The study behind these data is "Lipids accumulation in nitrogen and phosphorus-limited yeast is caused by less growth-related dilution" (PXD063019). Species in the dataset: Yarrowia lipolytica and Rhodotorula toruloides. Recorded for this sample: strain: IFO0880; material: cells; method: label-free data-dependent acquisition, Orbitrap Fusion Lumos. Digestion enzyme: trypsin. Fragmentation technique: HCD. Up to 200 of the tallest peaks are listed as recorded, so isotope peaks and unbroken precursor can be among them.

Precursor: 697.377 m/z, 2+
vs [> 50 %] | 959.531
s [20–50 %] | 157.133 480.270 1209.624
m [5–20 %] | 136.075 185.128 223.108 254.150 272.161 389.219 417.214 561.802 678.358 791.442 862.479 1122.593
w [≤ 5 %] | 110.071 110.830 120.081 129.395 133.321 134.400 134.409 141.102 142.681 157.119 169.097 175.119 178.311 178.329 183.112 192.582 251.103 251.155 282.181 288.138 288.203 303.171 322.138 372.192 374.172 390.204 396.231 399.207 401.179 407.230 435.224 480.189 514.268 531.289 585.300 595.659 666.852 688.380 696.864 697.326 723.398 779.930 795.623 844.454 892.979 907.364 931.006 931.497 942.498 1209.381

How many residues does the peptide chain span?
It contains 12 residues.

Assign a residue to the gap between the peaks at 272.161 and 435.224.
gap=163.063; residue=tyrosine (Y); residue mass=163.063

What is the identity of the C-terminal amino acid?
Arginine, symbol R.

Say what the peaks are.
F immonium 120.081
Y immonium 136.075
int(PA-CO) 141.102
a(2) 157.133
int(PA) 169.097
y(1) 175.119
b(2) 185.128
int(SY-CO) 223.108
int(SY) 251.103
b(3)-H2O 254.150
b(3) 272.161
int(PAL) 282.181
y(2) 288.203
a(4) 407.230
b(4)-H2O 417.214
b(4) 435.224
y(8)^2 480.270
b(5)-H2O 514.268
y(4) 531.289
y(9)^2 561.802
b(6)-H2O 585.300
y(5) 678.358
y(6) 791.442
y(7) 862.479
y(8)-NH3 942.498
y(8) 959.531
y(9) 1122.593
y(10) 1209.624

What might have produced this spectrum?
AISYPALFNELR
Reliability: very strong

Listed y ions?
y1, y2, y4, y5, y6, y7, y8, y9 and y10.